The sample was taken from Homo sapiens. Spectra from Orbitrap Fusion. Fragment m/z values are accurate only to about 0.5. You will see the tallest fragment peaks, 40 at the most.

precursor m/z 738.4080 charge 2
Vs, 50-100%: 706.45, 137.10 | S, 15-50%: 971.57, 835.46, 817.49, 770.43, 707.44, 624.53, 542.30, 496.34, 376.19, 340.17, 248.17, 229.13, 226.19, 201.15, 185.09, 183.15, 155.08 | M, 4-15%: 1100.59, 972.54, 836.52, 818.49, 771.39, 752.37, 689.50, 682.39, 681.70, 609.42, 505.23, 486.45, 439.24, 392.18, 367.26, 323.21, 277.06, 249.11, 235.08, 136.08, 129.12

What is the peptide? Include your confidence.
- IDFEK[Label:13C(6)15N(2)]EPLGVNAK[Label:13C(6)15N(2)] (secure)

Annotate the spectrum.
- y1-H2O, 137.10
- y1, 155.08
- a2, 201.15
- y2, 226.19
- b2, 229.13
- y3-NH3, 323.21
- y3, 340.17
- b3, 376.19
- y4, 439.24
- y9++, 486.45
- y5, 496.34
- b4, 505.23
- y6, 609.42
- y11++, 624.53
- y7, 706.45
- y7 13C, 707.44
- b6-H2O, 752.37
- b6, 770.43
- b6 13C, 771.39
- y8-H2O, 817.49
- y8, 835.46
- y8 13C, 836.52
- y9, 971.57
- y9 13C, 972.54
- y10, 1100.59